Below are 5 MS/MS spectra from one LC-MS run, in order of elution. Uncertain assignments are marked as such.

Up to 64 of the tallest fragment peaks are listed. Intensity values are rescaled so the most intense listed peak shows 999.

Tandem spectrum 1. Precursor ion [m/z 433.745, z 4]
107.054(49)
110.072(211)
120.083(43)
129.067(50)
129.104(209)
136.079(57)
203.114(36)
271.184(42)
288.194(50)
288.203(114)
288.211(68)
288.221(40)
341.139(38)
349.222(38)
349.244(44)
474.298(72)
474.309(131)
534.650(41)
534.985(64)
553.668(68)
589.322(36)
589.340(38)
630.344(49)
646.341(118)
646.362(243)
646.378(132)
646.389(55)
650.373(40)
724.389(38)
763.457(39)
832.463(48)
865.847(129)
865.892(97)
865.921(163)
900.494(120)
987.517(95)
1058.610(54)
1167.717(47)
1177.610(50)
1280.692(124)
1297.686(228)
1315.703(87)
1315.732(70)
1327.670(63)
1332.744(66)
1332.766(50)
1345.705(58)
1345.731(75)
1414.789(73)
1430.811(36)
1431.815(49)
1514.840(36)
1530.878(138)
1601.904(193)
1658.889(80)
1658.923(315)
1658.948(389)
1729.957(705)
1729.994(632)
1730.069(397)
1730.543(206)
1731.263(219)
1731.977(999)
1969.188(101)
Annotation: [(288.203, "y2"), (474.298, "y4"), (589.322, "y5"), (646.362, "y6"), (832.463, "y8"), (763.457, "b6"), (900.494, "b7"), (987.517, "b8"), (1345.705, "b12"), (271.184, "y2-17"), (1327.670, "b12-18"), (110.072, "immonium H")]
Rank 1: LKTRTYHSVGDSVLR [90%]
PTMs: none | Intensity explained: 14% | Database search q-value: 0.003 | Measured neutral mass: 1730.951 Da | Residues whose order the peaks leave open: L1-Y6, L14-R15

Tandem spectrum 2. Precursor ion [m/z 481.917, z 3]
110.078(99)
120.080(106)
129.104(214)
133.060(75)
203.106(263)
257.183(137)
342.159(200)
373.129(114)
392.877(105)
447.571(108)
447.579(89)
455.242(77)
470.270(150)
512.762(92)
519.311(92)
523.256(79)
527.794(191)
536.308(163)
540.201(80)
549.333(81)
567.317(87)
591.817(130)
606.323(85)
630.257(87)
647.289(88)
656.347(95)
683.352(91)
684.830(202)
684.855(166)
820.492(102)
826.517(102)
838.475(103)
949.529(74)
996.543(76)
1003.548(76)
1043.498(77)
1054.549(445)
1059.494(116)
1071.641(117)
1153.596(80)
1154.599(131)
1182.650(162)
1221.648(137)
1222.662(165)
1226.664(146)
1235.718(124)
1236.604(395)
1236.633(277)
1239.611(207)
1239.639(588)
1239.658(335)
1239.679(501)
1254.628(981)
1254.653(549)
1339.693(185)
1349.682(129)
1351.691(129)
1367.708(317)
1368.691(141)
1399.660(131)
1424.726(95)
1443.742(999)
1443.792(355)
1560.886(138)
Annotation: [(519.311, "b4"), (656.347, "b5"), (470.270, "b8(2+)"), (1054.549, "b9"), (527.794, "b9(2+)"), (1182.650, "b10"), (591.817, "b10(2+)"), (1239.639, "b11"), (1368.691, "b12"), (684.855, "b12(2+)"), (373.129, "y4-17"), (1221.648, "b11-18"), (1222.662, "b11-17"), (1351.691, "b12-17"), (1443.742, "precursor"), (342.159, "internal FHG"), (455.242, "internal FHGI"), (120.080, "immonium F")]
Rank 1: DKKFHGILDQGEG [80%]
Measured neutral mass: 1442.729 Da

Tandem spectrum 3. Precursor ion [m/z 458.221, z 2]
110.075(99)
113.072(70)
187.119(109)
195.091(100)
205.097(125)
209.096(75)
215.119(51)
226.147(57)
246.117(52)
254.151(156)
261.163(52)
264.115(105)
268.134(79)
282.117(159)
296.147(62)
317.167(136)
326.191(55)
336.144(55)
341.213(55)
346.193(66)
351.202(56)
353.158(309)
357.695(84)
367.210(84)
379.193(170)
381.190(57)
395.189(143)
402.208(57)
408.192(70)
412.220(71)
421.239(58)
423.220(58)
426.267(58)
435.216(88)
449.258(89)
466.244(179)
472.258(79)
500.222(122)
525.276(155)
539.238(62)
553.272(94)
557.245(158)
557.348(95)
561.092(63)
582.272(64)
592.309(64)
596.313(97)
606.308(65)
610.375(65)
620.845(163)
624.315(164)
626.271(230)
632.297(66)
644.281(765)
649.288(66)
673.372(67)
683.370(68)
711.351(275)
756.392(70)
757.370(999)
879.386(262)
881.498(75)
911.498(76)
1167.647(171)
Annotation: [(205.097, "y1"), (500.222, "y4"), (557.245, "y5"), (644.281, "y6"), (757.370, "y7"), (379.193, "y7(2+)"), (553.272, "b6"), (624.315, "b7"), (711.351, "b8"), (539.238, "y5-18"), (626.271, "y6-18"), (254.151, "b3-18"), (268.134, "b6-18(2+)"), (606.308, "b7-18"), (525.276, "a6"), (596.313, "a7"), (195.091, "internal GH"), (264.115, "internal SGH-18"), (282.117, "internal SGH"), (353.158, "internal SGHA")]
Rank 1: GTLSGHASW [98%]
PTMs: none | Intensity explained: 55% | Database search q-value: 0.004 | Measured neutral mass: 914.427 Da | Residues whose order the peaks leave open: G1-T2

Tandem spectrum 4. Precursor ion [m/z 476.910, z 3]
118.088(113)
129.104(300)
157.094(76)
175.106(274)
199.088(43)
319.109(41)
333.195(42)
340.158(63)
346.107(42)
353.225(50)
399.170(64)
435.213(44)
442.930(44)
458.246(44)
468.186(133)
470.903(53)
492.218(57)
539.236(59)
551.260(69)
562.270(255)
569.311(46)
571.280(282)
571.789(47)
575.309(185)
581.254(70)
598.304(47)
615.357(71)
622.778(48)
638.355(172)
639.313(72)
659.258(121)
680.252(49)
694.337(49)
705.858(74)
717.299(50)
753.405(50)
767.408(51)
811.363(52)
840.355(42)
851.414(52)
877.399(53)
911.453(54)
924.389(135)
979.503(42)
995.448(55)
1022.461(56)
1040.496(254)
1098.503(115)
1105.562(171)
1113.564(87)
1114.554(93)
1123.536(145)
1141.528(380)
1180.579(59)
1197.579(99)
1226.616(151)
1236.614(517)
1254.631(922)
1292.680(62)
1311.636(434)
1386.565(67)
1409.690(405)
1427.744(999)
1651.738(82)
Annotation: [(118.088, "y1"), (175.106, "y2"), (638.355, "b6"), (911.453, "b9"), (1040.496, "b10"), (1141.528, "b11"), (571.280, "b11(2+)"), (1254.631, "b12"), (1311.636, "b13"), (157.094, "b3-18(2+)"), (1022.461, "b10-18"), (1123.536, "b11-18"), (562.270, "b11-18(2+)"), (1236.614, "b12-18"), (1113.564, "a11"), (470.903, "precursor-18(3+)"), (571.789, "b11(2+) 13C"), (1114.554, "a11 13C")]
Rank 1: AKMLGHSADETIGV [90%]
PTMs: none | Intensity explained: 47% | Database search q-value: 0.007 | Measured neutral mass: 1427.708 Da | Residues whose order the peaks leave open: A1-H6, S7-D9

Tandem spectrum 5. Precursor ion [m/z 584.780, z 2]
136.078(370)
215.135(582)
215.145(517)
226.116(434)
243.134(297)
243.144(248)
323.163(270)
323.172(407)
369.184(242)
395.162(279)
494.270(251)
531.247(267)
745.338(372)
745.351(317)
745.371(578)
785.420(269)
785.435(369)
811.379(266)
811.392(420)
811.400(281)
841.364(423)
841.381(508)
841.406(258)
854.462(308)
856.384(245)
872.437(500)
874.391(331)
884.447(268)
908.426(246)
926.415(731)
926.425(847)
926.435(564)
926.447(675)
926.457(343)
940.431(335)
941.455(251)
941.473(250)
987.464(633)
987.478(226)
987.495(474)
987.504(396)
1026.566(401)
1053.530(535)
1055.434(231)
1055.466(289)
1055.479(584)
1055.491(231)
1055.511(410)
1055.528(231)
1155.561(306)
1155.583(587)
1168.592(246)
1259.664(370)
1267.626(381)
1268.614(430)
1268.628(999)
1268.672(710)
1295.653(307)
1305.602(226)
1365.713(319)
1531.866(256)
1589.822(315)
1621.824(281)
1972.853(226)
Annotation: [(811.392, "y7"), (926.425, "y8"), (1055.466, "y9"), (243.134, "b2"), (785.420, "b7"), (872.437, "b8"), (987.478, "b9"), (136.078, "immonium Y")]
Rank 1: LEDGRTLSDY [95%]
PTMs: none | Intensity explained: 13% | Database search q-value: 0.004 | Measured neutral mass: 1167.545 Da | Residues whose order the peaks leave open: G4-L7

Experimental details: Sampled organism(s): Homo sapiens. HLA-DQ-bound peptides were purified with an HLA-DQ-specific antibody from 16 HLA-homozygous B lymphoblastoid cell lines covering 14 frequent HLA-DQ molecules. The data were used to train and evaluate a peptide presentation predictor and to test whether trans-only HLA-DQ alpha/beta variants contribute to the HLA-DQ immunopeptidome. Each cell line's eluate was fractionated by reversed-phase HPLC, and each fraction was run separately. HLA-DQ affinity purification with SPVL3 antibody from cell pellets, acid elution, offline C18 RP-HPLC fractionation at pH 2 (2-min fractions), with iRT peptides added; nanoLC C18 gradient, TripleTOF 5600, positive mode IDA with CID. Recorded for this sample: run type: fraction series; strain: IHW09063; material: HLA-homozygous B lymphoblastoid cells; medium: RPMI with 15% fetal bovine serum and sodium pyruvate; extract: HLA-DQ-bound peptides (SPVL3 antibody affinity eluate); fraction: RP-HPLC fraction 18. Enzyme field: none; sample not digested. The instrument used was TripleTOF 5600.